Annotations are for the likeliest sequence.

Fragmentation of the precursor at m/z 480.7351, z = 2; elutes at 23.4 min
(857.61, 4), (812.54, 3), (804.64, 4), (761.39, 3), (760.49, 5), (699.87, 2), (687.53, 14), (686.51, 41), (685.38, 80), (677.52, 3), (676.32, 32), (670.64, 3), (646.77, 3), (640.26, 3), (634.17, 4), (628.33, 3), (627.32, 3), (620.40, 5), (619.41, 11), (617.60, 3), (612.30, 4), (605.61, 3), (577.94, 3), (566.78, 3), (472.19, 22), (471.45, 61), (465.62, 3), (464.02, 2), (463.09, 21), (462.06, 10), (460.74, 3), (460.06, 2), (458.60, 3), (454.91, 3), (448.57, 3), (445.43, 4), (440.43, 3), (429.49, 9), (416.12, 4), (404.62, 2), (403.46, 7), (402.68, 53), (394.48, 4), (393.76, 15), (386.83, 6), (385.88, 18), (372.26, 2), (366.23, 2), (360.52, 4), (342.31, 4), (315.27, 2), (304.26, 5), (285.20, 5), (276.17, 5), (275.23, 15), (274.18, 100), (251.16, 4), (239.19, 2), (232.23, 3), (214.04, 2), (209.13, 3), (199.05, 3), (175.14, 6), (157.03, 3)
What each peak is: {"175.14": "y1", "285.20": "b3", "304.26": "y2", "342.31": "b4", "393.76": "y7-18^2", "402.68": "y7^2", "471.45": "prec-18^2", "619.41": "y5", "620.40": "y5 M+1", "640.26": "b7-17", "676.32": "y6", "677.52": "y6 M+1"}
Assignment: GVQGPSMER (confidence 60%); alternatively other (confidence 40%)
Precursor neutral mass: 959.456 Da

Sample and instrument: organism=Homo sapiens. Conditions of this sample: strain: RERF-LC-KJ; material: cells; health: lung adenocarcinoma. Peptides were produced with trypsin as the protease. Run on LTQ Orbitrap, fragmented with CID. Expect fragment mass errors of up to 0.5 m/z.